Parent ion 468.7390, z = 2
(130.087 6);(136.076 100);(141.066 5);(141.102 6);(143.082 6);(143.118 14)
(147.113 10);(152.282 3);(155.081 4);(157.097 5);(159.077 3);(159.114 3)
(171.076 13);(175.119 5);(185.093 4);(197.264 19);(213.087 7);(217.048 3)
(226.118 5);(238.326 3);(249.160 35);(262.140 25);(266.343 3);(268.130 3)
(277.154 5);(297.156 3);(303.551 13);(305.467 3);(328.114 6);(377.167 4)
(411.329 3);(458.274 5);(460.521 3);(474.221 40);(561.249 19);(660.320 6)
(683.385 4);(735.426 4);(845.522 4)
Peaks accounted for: 147.113 y1, 262.140 y2, 377.167 y3, 474.221 y4, 561.249 y5, 660.320 y6, 277.154 b2, 130.087 y1-NH3, 249.160 a2, 157.097 internal SP-CO, 185.093 internal SP, 213.087 internal PD, 328.114 internal PDD, 136.076 Imm-Y
Peptide matches:
1. LYVSPDDK [confident, 99%]
Mods: none | Chemical formula: C42H65N9O15 | Theoretical neutral mass: 935.4600 Da | Precursor mass error: +3.7 ppm | Intensity explained: 66% | Backbone bonds with an ion: 6 of 7 | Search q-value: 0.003 | Protein's organism: Equus caballus | Observed mass: 935.463 Da

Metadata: Organism: Equus caballus. Sample conditions: material: dentin. The digestion used trypsin. Instrument for these spectra: Q Exactive HF.